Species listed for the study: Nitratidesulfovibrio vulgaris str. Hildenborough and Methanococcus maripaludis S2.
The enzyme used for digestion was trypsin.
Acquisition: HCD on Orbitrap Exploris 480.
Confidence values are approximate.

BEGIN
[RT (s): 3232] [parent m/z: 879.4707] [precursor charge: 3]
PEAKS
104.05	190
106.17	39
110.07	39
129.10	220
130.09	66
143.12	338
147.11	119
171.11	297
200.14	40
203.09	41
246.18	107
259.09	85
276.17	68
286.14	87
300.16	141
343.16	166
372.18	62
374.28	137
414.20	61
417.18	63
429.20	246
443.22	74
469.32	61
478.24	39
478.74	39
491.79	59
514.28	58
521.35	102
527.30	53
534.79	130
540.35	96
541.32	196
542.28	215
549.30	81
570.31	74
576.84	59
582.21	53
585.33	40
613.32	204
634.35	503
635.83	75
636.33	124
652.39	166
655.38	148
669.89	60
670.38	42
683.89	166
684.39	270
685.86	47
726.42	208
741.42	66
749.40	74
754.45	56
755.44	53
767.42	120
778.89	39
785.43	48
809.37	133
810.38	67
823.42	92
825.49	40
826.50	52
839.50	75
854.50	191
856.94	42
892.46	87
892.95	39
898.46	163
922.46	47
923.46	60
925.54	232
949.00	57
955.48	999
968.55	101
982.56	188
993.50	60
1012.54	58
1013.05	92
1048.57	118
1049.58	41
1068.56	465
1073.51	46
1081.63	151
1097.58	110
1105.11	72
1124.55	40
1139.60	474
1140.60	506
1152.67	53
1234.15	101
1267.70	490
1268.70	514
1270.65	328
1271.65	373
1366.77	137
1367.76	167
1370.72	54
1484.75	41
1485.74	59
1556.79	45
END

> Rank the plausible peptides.
1) AVEELAKIAGVADVMALGMDMFKVK, confident

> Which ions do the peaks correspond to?
y8+ = 955.48, b13+ isotope = 1268.70, y10+ isotope = 1140.60, b13++ = 634.35, b13+ = 1267.70, y10+ = 1139.60, y9+ = 1068.56, y11+ isotope = 1271.65, a2+ = 143.12, y11+ = 1270.65, b2+ = 171.11, b14++ isotope = 684.39, b4+ = 429.20, b9+ = 925.54, y1-H2O+ = 129.10, b5+ = 542.28, b6+ = 613.32, b11++ = 541.32, b8+ = 854.50, imm(M) = 104.05, b10+ = 982.56, b14+ isotope = 1367.76, internal GVAD = 343.16, b14++ = 683.89, y5+ = 652.39, y7+ = 898.46, b11+ = 1081.63, b3+ = 300.16, y3+ = 374.28, b14+ = 1366.77, y9++ = 534.79, y6+ = 767.42, y1+ = 147.11, y2+ = 246.18, y4+ = 521.35, y19++ isotope = 1013.05, internal VAD = 286.14, internal EE = 259.09, y11++ = 635.83, y10++ = 570.31, b15++ = 749.40, internal EELA = 443.22, internal FK = 276.17, y1-NH3+ = 130.09, b7+ = 741.42, internal ADVM = 417.18, internal EEL = 372.18, b10++ = 491.79, b12++ = 576.84, y19++ = 1012.54, b12+ = 1152.67, y13+ = 1484.75, internal MA = 203.09, a6+ = 585.33, internal AK = 200.14, y8++ isotope = 478.74, y8++ = 478.24